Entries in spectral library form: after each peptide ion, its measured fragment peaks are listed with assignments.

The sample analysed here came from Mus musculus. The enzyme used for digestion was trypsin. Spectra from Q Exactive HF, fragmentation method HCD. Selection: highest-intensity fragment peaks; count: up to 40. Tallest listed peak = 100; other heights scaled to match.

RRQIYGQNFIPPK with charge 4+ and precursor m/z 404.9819
102.056 (15)
110.072 (11)
120.081 (100) immonium F
129.102 (53) y1-H2O+
130.086 (39) y1-NH3+
147.113 (52) y1+
173.129 (11)
199.108 (15)
203.103 (14)
217.013 (30)
227.103 (46)
238.640 (14)
244.165 (24) y2+
260.642 (50)
281.148 (26)
294.181 (72)
301.313 (9)
323.693 (49)
332.699 (10)
341.219 (39) y3+
374.173 (12)
418.728 (15)
423.220 (11)
451.750 (20) b7++
466.758 (17)
494.774 (13)
496.962 (12)
506.300 (17)
508.772 (48) b8++
520.276 (66)
526.292 (16)
561.289 (74)
561.841 (9)
562.282 (19)
568.309 (24)
579.288 (20)
582.310 (9) b9++
646.379 (21)
674.374 (31)
692.381 (17)
Match confidence: very strong

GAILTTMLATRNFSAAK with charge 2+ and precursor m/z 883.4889
110.072 (15)
120.081 (24) immonium F
129.102 (43) y1-H2O+
130.086 (24) y1-NH3+
136.076 (16)
147.113 (59) y1+
197.129 (15) internal-LT-H2O
201.123 (14) y2-NH3+
215.140 (14) internal-LT
218.150 (43) y2+
229.119 (18)
242.150 (100) b3+
289.186 (25) y3+
300.169 (26)
301.299 (13)
301.342 (24)
343.199 (20)
355.236 (16) b4+
358.161 (13)
362.100 (31)
376.219 (24) y4+
438.275 (13) b5-H2O+
456.282 (13) b5+
475.188 (15)
539.319 (15) b6-H2O+
655.848 (18) y12++
656.358 (13)
706.371 (26) y13++
762.913 (36) y14++
819.452 (17) y15++
874.472 (20) prec-H2O++
894.477 (28) y8+
965.516 (47) y9+
1078.603 (41) y10+
1209.645 (36) y11+
1212.631 (16)
1310.686 (56) y12+
1411.733 (62) y13+
1524.824 (16) y14+
1619.856 (14) b16+
Match confidence: very strong

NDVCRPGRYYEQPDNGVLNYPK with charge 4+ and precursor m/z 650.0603
110.071 (13)
129.102 (32) y1-H2O+
130.086 (14) y1-NH3+
136.076 (36) immonium Y
147.113 (32) y1+
171.112 (18)
183.149 (14)
207.112 (16)
213.086 (16) internal-PD
216.900 (34)
228.134 (16) internal-LN
230.077 (16) b2+
244.165 (70) y2+
407.229 (25) y3+
420.186 (11)
521.273 (28) y4+
586.318 (31)
616.597 (11)
617.372 (22)
622.269 (16) b16+++
634.356 (100) y5+
641.350 (12)
667.423 (35)
677.304 (39) b11++
685.815 (12)
724.308 (14)
727.333 (22)
732.828 (26)
733.306 (16)
741.332 (87) b12++
767.352 (16)
790.435 (16)
808.425 (11)
847.371 (50) b14++
895.542 (13)
904.515 (12)
918.909 (15)
923.899 (13) b16-H2O++
924.399 (24) b16-NH3++
932.906 (53) b16++
Match confidence: very strong